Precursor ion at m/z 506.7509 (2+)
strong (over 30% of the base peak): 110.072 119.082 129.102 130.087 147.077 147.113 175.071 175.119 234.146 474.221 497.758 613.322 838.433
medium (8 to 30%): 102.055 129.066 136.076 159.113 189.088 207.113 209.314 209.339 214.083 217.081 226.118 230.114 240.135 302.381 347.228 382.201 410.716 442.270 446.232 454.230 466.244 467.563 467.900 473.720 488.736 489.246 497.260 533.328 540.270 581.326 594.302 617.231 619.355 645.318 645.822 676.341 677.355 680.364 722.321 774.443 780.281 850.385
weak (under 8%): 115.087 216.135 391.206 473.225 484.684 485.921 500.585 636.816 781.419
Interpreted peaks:
147.113	y1
234.146	y2
347.228	y3
533.328	y5
680.364	y6
781.419	y7
391.206	y7^2+
838.433	y8
175.071	b2
129.102	y1-H2O
130.087	y1-NH3
216.135	y2-H2O
382.201	y7-H2O^2+
410.716	y8-H2O^2+
454.230	y9-H2O^2+
214.083	b3-H2O
147.077	a2
Top candidate: SSGTM[+15.9949]SVISK
Reliability: 99%
Modified residues: oxidation on M5
Precursor mass error: -3.4 ppm
Intensity explained: 37%
Source protein: Serine/threonine-protein kinase ICK (CILK1, Q9UPZ9)
Protein positions: 528-537
Species: Homo sapiens
Order not shown by the fragments: S6-V7

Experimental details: The analysed material came from Homo sapiens. Experimental condition: material: cultured breast cancer cells. Enzyme used for proteolysis: trypsin. The peptide ions were fragmented by HCD.